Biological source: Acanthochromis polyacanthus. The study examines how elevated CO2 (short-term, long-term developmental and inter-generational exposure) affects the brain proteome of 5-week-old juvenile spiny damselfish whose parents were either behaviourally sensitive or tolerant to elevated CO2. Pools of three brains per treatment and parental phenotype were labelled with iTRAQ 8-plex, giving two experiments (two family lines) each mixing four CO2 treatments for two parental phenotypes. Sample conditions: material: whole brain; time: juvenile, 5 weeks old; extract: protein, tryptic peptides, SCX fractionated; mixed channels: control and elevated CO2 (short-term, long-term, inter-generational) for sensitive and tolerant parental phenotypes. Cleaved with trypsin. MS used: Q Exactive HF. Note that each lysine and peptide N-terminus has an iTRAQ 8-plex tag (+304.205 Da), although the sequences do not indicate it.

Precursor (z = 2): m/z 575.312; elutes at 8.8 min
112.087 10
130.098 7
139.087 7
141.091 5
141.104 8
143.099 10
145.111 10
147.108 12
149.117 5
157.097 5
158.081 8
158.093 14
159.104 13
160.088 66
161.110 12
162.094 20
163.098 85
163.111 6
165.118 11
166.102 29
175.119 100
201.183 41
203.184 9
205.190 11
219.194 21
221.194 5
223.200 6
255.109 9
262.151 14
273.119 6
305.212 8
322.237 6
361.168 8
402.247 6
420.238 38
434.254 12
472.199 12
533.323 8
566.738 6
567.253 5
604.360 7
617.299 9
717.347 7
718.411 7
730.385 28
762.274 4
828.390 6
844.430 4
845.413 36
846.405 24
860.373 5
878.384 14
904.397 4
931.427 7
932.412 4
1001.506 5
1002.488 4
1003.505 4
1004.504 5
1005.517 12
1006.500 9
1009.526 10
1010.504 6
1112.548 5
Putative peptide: DIANQER
Estimated confidence: very strong
Other possibilities: none close
Monoisotopic mass: 1148.6093 Da; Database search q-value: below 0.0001; Neutral mass: 1148.609 Da; Stretches of unproven order: Q5-E6
Matched peaks: y_1 at 175.119, b_1 at 420.238, y_6 at 730.385, y_1-NH3 at 158.093, imm R-NH3 at 112.087, y_5 at 617.299, b_2 at 533.323, whole tag at 305.212, b_3 at 604.360, b_4 at 718.411